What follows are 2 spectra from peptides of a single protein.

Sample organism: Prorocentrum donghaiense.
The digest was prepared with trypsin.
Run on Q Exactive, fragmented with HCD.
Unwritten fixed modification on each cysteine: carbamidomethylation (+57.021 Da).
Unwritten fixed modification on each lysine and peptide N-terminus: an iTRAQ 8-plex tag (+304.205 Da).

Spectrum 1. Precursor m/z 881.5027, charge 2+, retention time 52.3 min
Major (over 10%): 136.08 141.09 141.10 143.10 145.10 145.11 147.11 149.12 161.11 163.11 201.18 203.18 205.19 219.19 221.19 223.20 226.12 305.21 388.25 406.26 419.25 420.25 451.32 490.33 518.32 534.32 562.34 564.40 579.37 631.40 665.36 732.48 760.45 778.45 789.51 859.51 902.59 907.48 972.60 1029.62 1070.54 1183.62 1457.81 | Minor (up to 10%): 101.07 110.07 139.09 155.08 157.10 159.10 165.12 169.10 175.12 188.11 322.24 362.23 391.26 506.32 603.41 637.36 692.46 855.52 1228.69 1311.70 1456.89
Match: TQMLEYLQK
Reliability: 99%
Other candidates: none
Fragment matches:
immonium Q	101.07
immonium Y	136.08
intact tag	305.21
b1	406.26
y1	451.32
a2	506.32
b2	534.32
y2-NH3	562.34
y2	579.37
a3	637.36
b3	665.36
y3	692.46
y4	855.52
b5	907.48
b6	1070.54
b7	1183.62
y7	1228.69

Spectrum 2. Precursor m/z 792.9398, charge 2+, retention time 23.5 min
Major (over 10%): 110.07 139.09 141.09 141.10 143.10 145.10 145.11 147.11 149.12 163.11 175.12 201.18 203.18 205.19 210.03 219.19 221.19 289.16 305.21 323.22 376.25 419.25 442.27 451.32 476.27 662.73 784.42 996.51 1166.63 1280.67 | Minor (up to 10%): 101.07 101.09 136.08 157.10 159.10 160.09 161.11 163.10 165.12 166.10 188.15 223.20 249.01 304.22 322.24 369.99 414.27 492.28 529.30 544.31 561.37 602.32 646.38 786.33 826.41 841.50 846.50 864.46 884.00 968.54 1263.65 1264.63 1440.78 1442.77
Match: NGLGLSHALENR
Reliability: 99%
Other candidates: none
Fragment matches:
immonium H	110.07
y1	175.12
y2	289.16
b1	419.25
b2	476.27
b7 2+	492.28
a3	561.37
y5	602.32
b4	646.38
p-NH3 2+	784.42
y7	826.41
b6	846.50
y9	996.51
y11	1166.63

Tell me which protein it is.
argininosuccinate synthase (PCOR1329_LOCUS53899, A0ABN9V2U3, Prorocentrum cordatum).

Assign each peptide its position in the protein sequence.
TQMLEYLQK (206-214), NGLGLSHALENR (306-317).

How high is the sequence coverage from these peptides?
Coverage by residue: 21 of 467 (4%).